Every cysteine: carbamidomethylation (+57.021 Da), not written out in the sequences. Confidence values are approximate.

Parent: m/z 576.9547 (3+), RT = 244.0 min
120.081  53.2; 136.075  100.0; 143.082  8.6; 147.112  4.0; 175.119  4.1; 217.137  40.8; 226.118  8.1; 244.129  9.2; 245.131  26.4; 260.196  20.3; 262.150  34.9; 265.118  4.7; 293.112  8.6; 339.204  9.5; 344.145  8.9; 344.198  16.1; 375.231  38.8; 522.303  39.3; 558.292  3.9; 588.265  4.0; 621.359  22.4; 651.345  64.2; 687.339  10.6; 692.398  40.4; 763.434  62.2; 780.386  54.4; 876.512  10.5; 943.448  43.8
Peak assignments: [(175.119, "y1 +R"), (262.150, "y2 +S"), (375.231, "y3 +L"), (522.303, "y4 +F"), (651.345, "y5 +E"), (780.386, "y6 +E"), (943.448, "y7 +Y"), (245.131, "b2 +MI"), (344.198, "b3 +V"), (558.292, "b5 +VD"), (687.339, "b6 +E"), (217.137, "a2"), (265.118, "int. YE-CO"), (293.112, "int. YE"), (344.145, "int. VDE"), (120.081, "immonium F"), (136.075, "immonium Y")]
Suggested sequence: MIVVDEVYEEFLSR (0.99)
PTMs: none; Calculated monoisotopic mass: 1727.8440 Da; Error: -1.0 ppm; Matched intensity: 73%; Cleavages seen: 11 of 13; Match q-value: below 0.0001; Source protein: NAD+-dependent succinate semialdehyde dehydrogenase (sad-I, Q88K05); Species: Pseudomonas putida; Order taken from the database: M1-I2, V4-D5

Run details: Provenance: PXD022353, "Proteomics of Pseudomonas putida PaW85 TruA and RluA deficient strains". The sample material stems from Pseudomonas putida KT2440. Recorded for this sample: strain: PaW85 (KT2440 isogenic); material: whole cells; genotype: wild type; medium: M9 glucose + casamino acids; time: mid-log phase. Digested with trypsin. MS used: LTQ Orbitrap XL.